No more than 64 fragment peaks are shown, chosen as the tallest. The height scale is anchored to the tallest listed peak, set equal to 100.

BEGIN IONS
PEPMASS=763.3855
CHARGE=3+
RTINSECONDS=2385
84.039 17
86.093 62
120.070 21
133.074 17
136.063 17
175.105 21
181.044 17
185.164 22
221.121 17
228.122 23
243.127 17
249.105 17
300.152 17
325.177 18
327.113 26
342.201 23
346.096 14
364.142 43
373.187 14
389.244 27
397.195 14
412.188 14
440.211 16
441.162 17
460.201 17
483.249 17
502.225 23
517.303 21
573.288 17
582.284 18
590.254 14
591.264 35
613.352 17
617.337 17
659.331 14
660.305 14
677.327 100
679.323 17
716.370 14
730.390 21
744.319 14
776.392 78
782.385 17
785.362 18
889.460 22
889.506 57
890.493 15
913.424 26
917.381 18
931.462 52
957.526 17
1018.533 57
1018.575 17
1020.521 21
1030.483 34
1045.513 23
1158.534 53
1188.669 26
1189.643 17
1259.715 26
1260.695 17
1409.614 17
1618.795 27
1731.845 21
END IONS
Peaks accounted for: 389.244 is y3 +TLR | 517.303 is y4 +Q | 677.327 is y5 +C[Carbamidomethyl] | 776.392 is y6 +V | 889.506 is y7 +L | 1018.533 is y8 +E | 1188.669 is y10 +GL | 1259.715 is y11 +A | 1020.521 is y18(2+) | 364.142 is b3 +TFD | 591.264 is b5 +LN | 659.331 is y5-H2O | 660.305 is y5-NH3 | 573.288 is b5-H2O | 785.362 is b7-NH3 | 221.121 is a2 | 300.152 is int. GLE | 325.177 is int. LNP | 342.201 is int. ELV | 373.187 is int. LVC[Carbamidomethyl] | 440.211 is int. DLNP | 502.225 is int. ELVC[Carbamidomethyl] | 86.093 is imm L/I
Possible identities:
1) TFDLNPNNIAGLELVC[Carbamidomethyl]QTLR (very high)
PTMs: carbamidomethylation on C16; Chemical formula: C99H162N28O32S; Calculated mass: 2287.1631 Da; Explained intensity: 47%; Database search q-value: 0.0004; From protein: 1-deoxy-D-xylulose-5-phosphate synthase (dxs, A0A7G1HQS4); Location: 7-26; Neutral mass: 2287.135 Da; Order taken from the database: T1-F2, L4-N5, P6-I9, G11-L12, T18-R20

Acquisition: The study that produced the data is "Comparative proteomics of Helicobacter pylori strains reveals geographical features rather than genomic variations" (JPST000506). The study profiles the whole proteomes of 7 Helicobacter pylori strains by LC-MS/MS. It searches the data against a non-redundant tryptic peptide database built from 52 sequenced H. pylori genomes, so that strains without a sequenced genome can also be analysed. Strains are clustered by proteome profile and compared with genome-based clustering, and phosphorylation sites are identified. Peptides were generated by digestion with trypsin.